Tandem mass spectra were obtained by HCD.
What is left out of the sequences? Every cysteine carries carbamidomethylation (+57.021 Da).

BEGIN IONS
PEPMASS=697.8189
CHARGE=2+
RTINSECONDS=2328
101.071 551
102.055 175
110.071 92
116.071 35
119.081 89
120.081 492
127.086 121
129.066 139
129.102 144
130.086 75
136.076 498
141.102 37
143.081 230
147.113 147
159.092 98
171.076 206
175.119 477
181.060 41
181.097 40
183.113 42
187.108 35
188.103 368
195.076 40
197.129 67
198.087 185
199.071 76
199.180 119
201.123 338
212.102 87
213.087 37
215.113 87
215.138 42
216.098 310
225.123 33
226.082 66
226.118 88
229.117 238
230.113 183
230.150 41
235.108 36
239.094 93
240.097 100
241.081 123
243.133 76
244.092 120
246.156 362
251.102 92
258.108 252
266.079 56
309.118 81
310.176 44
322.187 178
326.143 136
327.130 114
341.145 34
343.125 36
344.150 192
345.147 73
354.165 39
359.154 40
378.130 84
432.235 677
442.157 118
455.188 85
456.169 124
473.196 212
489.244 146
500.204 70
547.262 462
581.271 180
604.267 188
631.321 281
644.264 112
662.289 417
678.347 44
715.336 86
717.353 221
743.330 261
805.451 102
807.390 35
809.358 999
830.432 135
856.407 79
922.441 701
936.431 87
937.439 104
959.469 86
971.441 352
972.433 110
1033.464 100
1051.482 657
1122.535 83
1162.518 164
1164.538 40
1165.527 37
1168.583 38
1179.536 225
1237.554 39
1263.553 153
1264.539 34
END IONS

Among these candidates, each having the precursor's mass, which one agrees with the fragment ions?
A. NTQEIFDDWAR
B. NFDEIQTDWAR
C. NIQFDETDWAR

Chosen: A (NTQEIFDDWAR). Compare the matched b and y ions: 11 for A, 4 for B and 4 for C.

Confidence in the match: almost certain, 99%
Assigned peaks:
101.071	imm Q
102.055	imm E
120.081	imm F
159.092	imm W
175.119	y(1)
188.103	a(2)
198.087	b(2)-H2O
199.071	b(2)-NH3
212.102	TQ-H2O internal
215.138	EI-CO internal
216.098	b(2)
225.123	EI-H2O internal
230.113	TQ internal
240.097	QE-H2O internal
243.133	EI internal
246.156	y(2)
258.108	QE internal
326.143	b(3)-H2O
327.130	b(3)-NH3
341.145	TQE-H2O internal
359.154	TQE internal
378.130	FDD internal
432.235	y(3)
455.188	b(4)-H2O
456.169	b(4)-NH3
473.196	b(4)
547.262	y(4)
581.271	y(9)-H2O²⁺
662.289	y(5)
715.336	b(6)-H2O
809.358	y(6)
922.441	y(7)
1033.464	y(8)-H2O
1051.482	y(8)
1162.518	y(9)-NH3
1179.536	y(9)
1263.553	y(10)-NH3